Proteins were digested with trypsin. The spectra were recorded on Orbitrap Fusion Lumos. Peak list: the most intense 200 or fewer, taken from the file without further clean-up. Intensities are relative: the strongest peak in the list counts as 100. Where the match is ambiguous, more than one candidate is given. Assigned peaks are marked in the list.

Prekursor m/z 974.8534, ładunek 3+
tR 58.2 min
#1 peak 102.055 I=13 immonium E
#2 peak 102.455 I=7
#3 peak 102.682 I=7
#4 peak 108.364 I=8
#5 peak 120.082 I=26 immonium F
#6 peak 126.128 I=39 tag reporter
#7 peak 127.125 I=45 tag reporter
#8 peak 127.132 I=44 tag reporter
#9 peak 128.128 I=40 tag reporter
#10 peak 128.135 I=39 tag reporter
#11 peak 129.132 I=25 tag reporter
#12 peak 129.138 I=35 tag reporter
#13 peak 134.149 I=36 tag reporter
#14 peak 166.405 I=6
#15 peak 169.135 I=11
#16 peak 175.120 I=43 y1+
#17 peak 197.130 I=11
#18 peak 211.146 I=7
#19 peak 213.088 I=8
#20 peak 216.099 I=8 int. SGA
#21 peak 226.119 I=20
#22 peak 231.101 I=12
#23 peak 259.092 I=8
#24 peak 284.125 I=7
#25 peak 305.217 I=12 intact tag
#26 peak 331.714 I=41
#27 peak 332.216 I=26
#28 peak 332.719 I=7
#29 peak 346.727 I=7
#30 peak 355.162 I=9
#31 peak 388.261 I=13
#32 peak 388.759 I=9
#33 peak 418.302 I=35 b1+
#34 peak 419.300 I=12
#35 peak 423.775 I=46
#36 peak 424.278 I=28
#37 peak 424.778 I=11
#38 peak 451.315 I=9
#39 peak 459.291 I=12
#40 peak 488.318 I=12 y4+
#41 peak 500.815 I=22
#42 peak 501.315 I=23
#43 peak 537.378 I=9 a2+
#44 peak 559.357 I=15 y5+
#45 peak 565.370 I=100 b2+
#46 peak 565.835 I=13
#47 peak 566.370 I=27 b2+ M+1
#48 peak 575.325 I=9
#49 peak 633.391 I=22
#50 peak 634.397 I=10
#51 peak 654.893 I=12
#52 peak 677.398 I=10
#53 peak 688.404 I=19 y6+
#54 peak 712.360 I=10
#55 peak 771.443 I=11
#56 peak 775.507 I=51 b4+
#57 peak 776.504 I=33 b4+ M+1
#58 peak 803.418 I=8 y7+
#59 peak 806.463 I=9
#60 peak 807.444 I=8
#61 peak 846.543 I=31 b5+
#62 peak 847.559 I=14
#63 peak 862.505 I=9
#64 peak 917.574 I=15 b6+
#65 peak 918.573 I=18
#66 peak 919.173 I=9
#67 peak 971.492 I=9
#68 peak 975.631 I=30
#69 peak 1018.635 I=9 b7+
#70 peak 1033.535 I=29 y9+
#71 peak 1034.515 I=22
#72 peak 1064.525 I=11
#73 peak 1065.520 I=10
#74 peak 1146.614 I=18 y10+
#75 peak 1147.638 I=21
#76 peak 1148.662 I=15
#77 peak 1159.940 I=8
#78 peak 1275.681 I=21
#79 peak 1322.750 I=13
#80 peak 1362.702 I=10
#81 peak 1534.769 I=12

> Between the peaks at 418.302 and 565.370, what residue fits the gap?
The gap equals 147.068 and corresponds to phenylalanine (F), which has a residue mass of 147.068.

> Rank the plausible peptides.
(tmtpro)-LFPIAATELEGDSGAITEDEATLVR
Estimated confidence: near certain, 99%